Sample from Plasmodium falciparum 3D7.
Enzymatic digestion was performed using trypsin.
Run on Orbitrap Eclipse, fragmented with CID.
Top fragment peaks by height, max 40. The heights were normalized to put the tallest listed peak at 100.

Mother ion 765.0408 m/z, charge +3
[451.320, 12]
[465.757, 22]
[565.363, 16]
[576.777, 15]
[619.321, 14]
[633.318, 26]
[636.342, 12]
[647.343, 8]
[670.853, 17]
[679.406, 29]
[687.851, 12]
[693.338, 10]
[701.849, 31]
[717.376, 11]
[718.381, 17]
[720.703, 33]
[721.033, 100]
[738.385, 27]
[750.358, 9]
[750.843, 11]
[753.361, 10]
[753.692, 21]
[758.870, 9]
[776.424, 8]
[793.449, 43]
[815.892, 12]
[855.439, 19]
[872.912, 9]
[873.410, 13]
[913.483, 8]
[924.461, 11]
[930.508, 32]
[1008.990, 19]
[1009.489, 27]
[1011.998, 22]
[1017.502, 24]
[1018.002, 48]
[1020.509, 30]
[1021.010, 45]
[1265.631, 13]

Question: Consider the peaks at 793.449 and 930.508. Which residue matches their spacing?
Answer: Gap: 137.059 | Match: histidine (H) | Residue mass: 137.059

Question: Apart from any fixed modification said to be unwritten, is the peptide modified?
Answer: Yes. To be listed: a TMTpro tag on the N-terminus, phosphorylation on S6 and a TMTpro tag on K14.

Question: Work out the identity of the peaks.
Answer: 451.320 (y1 +K[+304.2071]), 565.363 (y2 +N), 679.406 (y3 +N), 793.449 (y4 +N), 930.508 (y5 +H), 465.757 (y5++), 636.342 (y8++ +NNI), 647.343 (b3 +[+304.2071]-NNN), 718.381 (b4 +A), 855.439 (b5 +H), 750.843 (b10++), 776.424 (y4-NH3), 913.483 (y5-NH3), 670.853 (y9-H3PO4++), 924.461 (b6-H3PO4), 576.777 (b8-H3PO4++), 1265.631 (b9-H3PO4), 633.318 (b9-H3PO4++), 701.849 (b10-H3PO4++), 758.870 (b11-H3PO4++), 815.892 (b12-H3PO4++), 872.912 (b13-H3PO4++), 873.410 (b13-H3PO4++ M+1)

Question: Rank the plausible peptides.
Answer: [+304.2071]-NNNAHS[+79.9663]NNIHNNNK[+304.2071], 0.99

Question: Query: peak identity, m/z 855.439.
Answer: The m/z 855.439 peak is b5, meaning the first 5 residues (NNNAH), charge 1+.

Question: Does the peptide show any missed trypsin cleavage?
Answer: Zero missed sites.

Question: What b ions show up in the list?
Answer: b3, b4, b5 and b10.

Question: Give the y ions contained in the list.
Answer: y1, y2, y3, y4, y5 and y8.